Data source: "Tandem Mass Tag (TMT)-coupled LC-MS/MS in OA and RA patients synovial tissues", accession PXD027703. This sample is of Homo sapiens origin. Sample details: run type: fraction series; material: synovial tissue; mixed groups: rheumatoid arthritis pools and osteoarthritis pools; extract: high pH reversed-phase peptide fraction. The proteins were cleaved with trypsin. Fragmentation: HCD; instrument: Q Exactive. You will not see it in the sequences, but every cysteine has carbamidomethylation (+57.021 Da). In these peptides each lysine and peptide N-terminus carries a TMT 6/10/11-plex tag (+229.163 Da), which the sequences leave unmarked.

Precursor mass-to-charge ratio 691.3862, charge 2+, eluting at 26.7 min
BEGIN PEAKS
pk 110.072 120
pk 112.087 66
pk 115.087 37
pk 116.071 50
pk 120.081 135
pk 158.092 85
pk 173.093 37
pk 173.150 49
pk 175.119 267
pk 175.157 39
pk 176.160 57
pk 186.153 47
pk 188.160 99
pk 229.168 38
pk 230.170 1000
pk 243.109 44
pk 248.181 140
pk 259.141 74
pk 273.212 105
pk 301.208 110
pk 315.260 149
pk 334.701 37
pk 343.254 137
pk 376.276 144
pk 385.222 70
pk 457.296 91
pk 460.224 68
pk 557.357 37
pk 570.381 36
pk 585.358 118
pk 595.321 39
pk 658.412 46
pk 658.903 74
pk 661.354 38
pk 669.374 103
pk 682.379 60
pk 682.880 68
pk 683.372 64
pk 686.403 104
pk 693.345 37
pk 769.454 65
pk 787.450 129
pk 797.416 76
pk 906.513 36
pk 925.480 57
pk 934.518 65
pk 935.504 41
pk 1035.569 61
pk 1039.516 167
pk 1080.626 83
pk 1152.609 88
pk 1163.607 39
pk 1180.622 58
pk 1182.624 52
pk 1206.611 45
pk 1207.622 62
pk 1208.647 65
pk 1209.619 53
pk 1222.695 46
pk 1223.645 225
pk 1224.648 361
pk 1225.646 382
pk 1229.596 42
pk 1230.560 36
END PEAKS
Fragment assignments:
112.09  imm. R-NH3
120.08  imm. F
158.09  y1-NH3
175.12  y1
230.17  cleaved tag
259.14  y2-NH3
315.26  a1
343.25  b1
457.30  b2
557.36  a3
585.36  b3
595.32  y5
658.41  a4
669.37  b4-NH3
682.38  parent-H2O++
682.88  parent-NH3++
686.40  b4
787.45  b5
797.42  y7
925.48  y8
934.52  b6
1035.57  b7
1039.52  y9
Likeliest peptide: LNQTTFTATR (99%)
Mods: only the fixed ones
Share of listed intensity explained: 49%
Backbone bonds with an ion: 8 of 9
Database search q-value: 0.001
Protein's organism: Homo sapiens
Neutral mass: 1380.758 Da
Order taken from the database: A8-T9